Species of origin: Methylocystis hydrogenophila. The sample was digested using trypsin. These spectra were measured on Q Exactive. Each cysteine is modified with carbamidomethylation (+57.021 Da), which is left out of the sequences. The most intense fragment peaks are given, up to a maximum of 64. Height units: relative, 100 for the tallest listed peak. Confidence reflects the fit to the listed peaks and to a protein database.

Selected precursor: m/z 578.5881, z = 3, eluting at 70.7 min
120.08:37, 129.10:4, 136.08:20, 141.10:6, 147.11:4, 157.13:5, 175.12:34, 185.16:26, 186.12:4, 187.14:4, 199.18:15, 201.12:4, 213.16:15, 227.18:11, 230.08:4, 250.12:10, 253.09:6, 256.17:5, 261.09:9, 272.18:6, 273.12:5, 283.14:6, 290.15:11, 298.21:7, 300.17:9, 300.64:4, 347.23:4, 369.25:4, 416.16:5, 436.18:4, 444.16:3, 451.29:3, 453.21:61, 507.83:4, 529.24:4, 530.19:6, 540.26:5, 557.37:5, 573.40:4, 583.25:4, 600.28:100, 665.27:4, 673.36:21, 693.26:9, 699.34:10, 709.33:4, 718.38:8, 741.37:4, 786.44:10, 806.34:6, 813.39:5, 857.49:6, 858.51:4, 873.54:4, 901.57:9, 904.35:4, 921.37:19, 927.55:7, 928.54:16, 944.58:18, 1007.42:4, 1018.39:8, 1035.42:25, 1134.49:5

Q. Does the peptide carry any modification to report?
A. No, nothing to report.

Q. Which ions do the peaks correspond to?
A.
  175.12 y(1)
  290.15 y(2)
  453.21 y(3)
  600.28 y(4)
  300.64 y(4)++
  699.34 y(5)
  813.39 y(6)
  530.19 b(4)
  693.26 b(5)
  806.34 b(6)
  921.37 b(7)
  1035.42 b(8)
  1134.49 b(9)
  273.12 y(2)-NH3
  436.18 y(3)-NH3
  583.25 y(4)-NH3
  261.09 b(2)-NH3
  904.35 b(7)-NH3
  1018.39 b(8)-NH3
  250.12 a(2)
  665.27 a(5)
  1007.42 a(8)
  230.08 internal DN
  253.09 internal DH
  416.16 internal YDH
  529.24 internal DHYL
  120.08 F immonium
  136.08 Y immonium

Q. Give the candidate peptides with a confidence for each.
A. NYDHYLDNVFYDR (prob. 0.99)

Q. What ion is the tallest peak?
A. Ion: y(4). m/z: 600.28. Corresponds to the last 4 residues (FYDR), charge 1+.

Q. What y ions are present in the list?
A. y1, y2, y3, y4, y5 and y6.

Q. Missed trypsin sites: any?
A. There are none.